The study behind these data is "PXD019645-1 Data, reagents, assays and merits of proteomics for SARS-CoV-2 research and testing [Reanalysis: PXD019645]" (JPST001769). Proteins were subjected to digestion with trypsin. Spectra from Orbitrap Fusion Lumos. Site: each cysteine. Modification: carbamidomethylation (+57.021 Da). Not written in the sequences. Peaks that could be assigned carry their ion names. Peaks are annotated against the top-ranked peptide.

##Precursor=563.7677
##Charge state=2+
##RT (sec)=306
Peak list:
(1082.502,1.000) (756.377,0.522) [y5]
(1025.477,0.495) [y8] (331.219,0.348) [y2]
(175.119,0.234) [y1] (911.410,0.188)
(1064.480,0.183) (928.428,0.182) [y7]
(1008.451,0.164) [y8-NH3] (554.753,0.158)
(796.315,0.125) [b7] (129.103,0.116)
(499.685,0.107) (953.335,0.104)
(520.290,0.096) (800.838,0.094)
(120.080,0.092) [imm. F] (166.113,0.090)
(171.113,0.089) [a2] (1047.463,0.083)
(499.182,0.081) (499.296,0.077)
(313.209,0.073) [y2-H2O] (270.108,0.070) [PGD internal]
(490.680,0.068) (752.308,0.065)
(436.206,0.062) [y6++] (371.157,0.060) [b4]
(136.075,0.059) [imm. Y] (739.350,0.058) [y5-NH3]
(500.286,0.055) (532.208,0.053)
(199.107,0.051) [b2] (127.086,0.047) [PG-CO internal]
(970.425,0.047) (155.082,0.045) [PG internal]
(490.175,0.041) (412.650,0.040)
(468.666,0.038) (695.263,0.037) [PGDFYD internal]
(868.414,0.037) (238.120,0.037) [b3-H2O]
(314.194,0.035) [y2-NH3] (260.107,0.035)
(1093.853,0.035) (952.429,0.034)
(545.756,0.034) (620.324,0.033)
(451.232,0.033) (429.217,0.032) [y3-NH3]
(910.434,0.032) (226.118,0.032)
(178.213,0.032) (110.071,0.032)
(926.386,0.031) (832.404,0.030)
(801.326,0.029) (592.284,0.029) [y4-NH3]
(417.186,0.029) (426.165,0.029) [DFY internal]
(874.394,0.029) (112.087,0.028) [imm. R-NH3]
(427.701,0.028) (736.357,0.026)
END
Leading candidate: TPGDFYDRR
Conf.: 99%
Chemical formula: C49H71N15O16
Calculated mass: 1125.5203 Da
Intensity explained: 47%
Backbone bonds with an ion: 6 of 8
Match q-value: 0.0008